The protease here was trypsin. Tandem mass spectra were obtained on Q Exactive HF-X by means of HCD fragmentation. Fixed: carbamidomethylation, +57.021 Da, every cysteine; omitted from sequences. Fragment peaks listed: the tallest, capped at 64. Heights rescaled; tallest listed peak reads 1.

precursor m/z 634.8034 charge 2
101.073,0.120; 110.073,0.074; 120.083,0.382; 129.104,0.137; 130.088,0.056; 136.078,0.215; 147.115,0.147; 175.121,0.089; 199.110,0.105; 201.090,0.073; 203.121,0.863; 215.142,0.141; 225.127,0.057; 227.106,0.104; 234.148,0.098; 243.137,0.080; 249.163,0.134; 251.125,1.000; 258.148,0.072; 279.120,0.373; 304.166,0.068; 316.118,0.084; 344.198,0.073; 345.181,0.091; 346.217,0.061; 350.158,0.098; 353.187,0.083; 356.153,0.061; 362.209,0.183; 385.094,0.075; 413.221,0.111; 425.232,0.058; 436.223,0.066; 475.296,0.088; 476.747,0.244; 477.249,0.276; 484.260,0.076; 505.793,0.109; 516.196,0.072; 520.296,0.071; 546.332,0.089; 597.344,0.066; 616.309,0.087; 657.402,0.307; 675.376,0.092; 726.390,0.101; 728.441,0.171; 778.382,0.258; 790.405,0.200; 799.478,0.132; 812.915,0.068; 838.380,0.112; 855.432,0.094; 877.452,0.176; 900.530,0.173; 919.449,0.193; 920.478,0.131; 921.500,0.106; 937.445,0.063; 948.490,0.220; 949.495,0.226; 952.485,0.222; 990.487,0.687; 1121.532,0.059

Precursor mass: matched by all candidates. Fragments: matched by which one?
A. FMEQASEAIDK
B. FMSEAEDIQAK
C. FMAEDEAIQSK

Answer: C (FMAEDEAIQSK).

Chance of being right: 99%
Matched peaks: 101.073 is Q immonium, 120.083 is F immonium, 129.104 is y1-H2O, 130.088 is y1-NH3, 147.115 is y1, 234.148 is y2, 251.125 is a2, 279.120 is b2, 316.118 is int. AED, 344.198 is y3-H2O, 345.181 is y3-NH3, 350.158 is b3, 362.209 is y3, 475.296 is y4, 546.332 is y5, 675.376 is y6, 790.405 is y7, 919.449 is y8, 990.487 is y9, 1121.532 is y10
Looks chimeric with: YITRDEVAPEELAHEK, charge 3, m/z 634.00; its peaks: 413.221 is y3, 484.260 is y4, 597.344 is y5, 726.390 is y6, 778.382 is b6, 855.432 is y7, 877.452 is b7, 948.490 is b8, 952.485 is y8